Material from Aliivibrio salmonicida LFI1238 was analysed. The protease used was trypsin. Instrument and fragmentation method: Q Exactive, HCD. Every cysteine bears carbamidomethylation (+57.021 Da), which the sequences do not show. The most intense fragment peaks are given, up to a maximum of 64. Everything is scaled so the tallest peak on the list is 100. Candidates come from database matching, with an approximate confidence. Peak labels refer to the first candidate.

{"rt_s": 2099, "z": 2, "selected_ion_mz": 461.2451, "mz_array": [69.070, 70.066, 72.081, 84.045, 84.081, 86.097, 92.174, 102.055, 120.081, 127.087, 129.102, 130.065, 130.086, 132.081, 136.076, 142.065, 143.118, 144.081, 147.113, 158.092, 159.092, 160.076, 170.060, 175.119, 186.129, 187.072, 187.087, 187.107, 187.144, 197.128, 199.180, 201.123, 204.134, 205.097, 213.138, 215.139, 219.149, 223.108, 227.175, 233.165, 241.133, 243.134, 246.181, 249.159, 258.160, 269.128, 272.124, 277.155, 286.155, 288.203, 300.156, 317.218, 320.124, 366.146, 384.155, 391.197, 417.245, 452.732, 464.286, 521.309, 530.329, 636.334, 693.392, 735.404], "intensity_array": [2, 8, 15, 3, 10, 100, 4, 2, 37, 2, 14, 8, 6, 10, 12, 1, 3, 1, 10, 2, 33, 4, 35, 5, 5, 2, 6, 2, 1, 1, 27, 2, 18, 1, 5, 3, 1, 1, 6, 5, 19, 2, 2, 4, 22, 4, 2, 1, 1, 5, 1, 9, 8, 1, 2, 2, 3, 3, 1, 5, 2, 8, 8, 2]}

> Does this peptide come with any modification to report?
None to report.

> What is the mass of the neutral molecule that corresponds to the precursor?
Mass (neutral) 920.476 Da, computed as (m/z − 1.00728) × 2.

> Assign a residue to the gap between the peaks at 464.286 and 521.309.
They sit 57.023 apart, and that matches glycine (G) (residue mass 57.021).

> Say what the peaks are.
147.113 y1
204.134 y2
317.218 y3
464.286 y4
521.309 y5
636.334 y6
735.404 y7
286.155 b2
129.102 y1-H2O
130.086 y1-NH3
187.107 y2-NH3
258.160 a2
452.732 p-NH3++
205.097 int GF
272.124 int VDG
320.124 int DGF
72.081 imm. V
84.081 imm. K-NH3
86.097 imm. L/I
120.081 imm. F
159.092 imm. W

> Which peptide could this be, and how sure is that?
WVDGFLGK (very strong, 99%)

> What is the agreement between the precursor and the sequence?
Calc. m/z 461.2451, error 0.0 ppm.

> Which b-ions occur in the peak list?
b2.

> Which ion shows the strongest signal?
Assignment for m/z 86.097: imm. L/I, i.e. the immonium ion of leucine or isoleucine.